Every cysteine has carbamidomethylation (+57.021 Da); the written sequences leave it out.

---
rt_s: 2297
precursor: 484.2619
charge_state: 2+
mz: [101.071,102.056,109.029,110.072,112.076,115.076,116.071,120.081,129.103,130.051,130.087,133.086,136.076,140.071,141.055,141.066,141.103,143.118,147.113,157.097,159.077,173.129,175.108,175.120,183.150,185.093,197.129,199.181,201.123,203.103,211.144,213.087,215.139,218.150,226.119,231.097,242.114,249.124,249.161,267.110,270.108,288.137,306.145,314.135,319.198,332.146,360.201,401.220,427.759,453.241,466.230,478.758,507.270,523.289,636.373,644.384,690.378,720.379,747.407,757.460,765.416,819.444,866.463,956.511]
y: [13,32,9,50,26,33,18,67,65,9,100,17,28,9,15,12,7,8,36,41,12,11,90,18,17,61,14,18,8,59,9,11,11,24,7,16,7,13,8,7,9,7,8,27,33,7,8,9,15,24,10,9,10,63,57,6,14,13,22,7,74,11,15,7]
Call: TTELGFTAK
Estimated probability: 0.99
Molecular formula: C43H70N10O15
Theoretical neutral mass: 966.5022 Da
Precursor error: +7.3 ppm
Explained intensity: 60%
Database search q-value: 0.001
Precursor neutral mass: 966.509 Da
Termini: one end was not made by the enzyme
Residues the ladder does not order: G5-F6
Assignments:
- 147.113: y1
- 218.150: y2
- 319.198: y3
- 523.289: y5
- 636.373: y6
- 765.416: y7
- 866.463: y8
- 203.103: b2
- 332.146: b3
- 129.103: y1-H2O
- 130.087: y1-NH3
- 201.123: y2-NH3
- 747.407: y7-H2O
- 185.093: b2-H2O
- 314.135: b3-H2O
- 175.108: a2
- 213.087: internal-TE-H2O
- 231.097: internal-TE
- 249.124: internal-FT
- 288.137: internal-GFT-H2O
- 306.145: internal-GFT
- 102.056: immonium E
- 120.081: immonium F

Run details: The digest was prepared with trypsin. Setup: Q Exactive, HCD.